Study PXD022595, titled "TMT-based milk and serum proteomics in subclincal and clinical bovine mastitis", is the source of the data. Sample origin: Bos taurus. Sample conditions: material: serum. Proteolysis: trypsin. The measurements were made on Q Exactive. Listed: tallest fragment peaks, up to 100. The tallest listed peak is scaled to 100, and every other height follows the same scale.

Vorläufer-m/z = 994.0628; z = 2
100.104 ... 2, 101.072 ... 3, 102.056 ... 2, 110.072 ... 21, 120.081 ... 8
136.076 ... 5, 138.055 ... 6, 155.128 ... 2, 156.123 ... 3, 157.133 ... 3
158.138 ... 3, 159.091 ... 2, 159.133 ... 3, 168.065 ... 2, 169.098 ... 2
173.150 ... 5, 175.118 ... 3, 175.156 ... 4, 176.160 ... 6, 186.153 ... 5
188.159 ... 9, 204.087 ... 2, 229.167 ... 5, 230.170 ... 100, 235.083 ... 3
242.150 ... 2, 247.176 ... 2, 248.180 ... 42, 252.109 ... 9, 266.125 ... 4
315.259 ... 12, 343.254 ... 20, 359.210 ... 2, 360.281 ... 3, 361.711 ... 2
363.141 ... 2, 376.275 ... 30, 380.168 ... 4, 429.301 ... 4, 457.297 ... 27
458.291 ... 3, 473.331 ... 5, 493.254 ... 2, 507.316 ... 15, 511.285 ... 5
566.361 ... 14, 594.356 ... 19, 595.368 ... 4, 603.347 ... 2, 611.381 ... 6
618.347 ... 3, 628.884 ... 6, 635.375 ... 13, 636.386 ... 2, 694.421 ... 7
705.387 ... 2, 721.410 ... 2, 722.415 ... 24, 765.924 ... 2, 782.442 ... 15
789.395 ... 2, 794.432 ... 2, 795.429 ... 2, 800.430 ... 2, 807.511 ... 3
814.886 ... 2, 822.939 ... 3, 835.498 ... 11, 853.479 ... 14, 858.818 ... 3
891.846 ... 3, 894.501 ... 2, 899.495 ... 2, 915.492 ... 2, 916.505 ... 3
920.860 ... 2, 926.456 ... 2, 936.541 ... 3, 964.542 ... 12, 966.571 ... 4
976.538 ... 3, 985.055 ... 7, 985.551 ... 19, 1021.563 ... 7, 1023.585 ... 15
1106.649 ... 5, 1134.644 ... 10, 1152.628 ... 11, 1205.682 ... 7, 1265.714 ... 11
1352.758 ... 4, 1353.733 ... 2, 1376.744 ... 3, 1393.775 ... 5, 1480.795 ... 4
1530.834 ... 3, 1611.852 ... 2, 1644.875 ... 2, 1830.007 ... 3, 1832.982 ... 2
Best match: (tmt)-LNHQLEGLAFQMK(tmt)
Confidence: 99%
Chemical formula: C84[13C]8H149N21[15N]2O23S | Calculated monoisotopic mass: 1986.1126 Da | Bonds covered: 12 of 12 | Protein match: Apolipoprotein A-IV (APOA4, Q32PJ2) | Residues: 234-246 | Organism: Bos taurus | Stretches of unproven order: none
Peak annotations: 101.072 -> Q immonium | 102.056 -> E immonium | 110.072 -> H immonium | 120.081 -> F immonium | 230.170 -> whole tag | 242.150 -> QL internal | 252.109 -> NH internal | 266.125 -> HQ internal | 315.259 -> a1+ | 343.254 -> b1+ | 376.275 -> y1+ | 380.168 -> NHQ internal | 429.301 -> a2+ | 457.297 -> b2+ | 493.254 -> NHQL internal | 507.316 -> y2+ | 511.285 -> b7++ | 566.361 -> a3+ | 594.356 -> b3+ | 603.347 -> b9++ | 618.347 -> y3-NH3+ | 635.375 -> y3+ | 694.421 -> a4+ | 705.387 -> b4-NH3+ | 722.415 -> b4+ | 765.924 -> y11++ | 782.442 -> y4+ | 822.939 -> y12++ | 835.498 -> b5+ | 853.479 -> y5+ | 936.541 -> a6+ | 964.542 -> b6+ | 966.571 -> y6+ | 985.055 -> precursor-H2O++ | 985.551 -> precursor-NH3++ | 1021.563 -> b7+ | 1023.585 -> y7+ | 1106.649 -> a8+ | 1134.644 -> b8+ | 1152.628 -> y8+ | 1205.682 -> b9+ | 1265.714 -> y9+ | 1352.758 -> b10+ | 1376.744 -> y10-NH3+ | 1393.775 -> y10+ | 1530.834 -> y11+ | 1611.852 -> b12+ | 1644.875 -> y12+